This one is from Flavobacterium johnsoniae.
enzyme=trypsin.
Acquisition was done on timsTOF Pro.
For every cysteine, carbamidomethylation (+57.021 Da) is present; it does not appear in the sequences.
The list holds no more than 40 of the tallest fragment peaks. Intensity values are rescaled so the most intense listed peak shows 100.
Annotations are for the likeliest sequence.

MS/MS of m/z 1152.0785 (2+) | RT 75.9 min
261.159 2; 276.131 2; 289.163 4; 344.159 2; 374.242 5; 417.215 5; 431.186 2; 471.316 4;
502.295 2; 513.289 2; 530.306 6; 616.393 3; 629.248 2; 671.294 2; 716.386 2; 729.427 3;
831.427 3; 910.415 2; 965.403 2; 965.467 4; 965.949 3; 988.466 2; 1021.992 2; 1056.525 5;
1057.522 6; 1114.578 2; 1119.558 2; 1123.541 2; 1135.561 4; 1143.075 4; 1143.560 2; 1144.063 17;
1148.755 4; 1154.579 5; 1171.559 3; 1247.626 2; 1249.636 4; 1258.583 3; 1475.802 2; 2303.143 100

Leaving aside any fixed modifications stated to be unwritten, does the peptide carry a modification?
No, none.

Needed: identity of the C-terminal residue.
It is arginine (R).

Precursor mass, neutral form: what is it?
Subtract 1.00728 from the m/z and multiply the result by 2: 2302.142 Da.

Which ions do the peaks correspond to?
289.163,y2
417.215,y3
530.306,y4
716.386,y5
1056.525,y8
1171.559,y9
1258.583,y10
965.467,y16^2
1021.992,y17^2
261.159,b2
374.242,b3
729.427,b6
1247.626,b11
1114.578,b10-18
1143.075,p-18^2
1143.560,p-17^2
2303.143,p
344.159,internal QNT
431.186,internal NTTN
1057.522,y8 isotope

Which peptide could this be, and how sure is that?
1. FLILQNTTNSDPENWLQNR 0.99

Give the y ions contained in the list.
y2, y3, y4, y5, y8, y9, y10, y16 and y17.

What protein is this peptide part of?
Septal ring factor EnvC, activator of murein hydrolases AmiA and AmiB (SAMN05444388_101879, A0A1M5HIX9), residues 399 to 417.

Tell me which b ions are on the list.
b2, b3, b6 and b11.